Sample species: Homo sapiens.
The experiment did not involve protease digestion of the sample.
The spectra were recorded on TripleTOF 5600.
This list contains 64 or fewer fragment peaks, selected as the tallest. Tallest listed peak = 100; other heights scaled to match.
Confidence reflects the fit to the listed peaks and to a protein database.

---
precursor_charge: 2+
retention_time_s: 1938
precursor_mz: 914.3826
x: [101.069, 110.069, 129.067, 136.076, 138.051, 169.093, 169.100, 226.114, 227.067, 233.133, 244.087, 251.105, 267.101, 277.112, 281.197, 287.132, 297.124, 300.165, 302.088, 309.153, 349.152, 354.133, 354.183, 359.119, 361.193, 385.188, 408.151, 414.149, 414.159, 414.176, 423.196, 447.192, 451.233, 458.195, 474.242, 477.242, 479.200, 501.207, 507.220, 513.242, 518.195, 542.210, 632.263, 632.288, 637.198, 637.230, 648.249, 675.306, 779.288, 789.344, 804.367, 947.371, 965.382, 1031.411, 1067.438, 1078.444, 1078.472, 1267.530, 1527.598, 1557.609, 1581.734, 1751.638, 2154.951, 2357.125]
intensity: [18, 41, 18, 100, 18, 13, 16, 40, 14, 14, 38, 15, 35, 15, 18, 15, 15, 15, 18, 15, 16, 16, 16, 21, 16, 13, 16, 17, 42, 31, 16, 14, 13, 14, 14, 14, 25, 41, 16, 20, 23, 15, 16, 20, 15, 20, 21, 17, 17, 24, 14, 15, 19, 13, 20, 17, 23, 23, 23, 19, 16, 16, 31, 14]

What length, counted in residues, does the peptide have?
15 residues.

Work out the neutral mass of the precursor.
With 1.00728 as the proton mass, (m/z − 1.00728) × 2 = 1826.751 Da.

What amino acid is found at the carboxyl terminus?
E, glutamate.

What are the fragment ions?
101.069 is immonium Q, 110.069 is immonium H, 136.076 is immonium Y, 277.112 is y2, 359.119 is int DQD, 414.159 is y3, 458.195 is b4, 477.242 is int EYIA, 501.207 is y4, 648.249 is y5, 779.288 is y6, 947.371 is y8-H2O, 965.382 is y8, 1031.411 is b9-H2O, 1078.444 is y9

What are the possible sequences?
VDQDEYIADMFSHEE (near certain, 99%)

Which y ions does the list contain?
y2, y3, y4, y5, y6, y8 and y9.

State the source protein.
Reticulocalbin-1 (RCN1, Q15293), residues 223 to 237.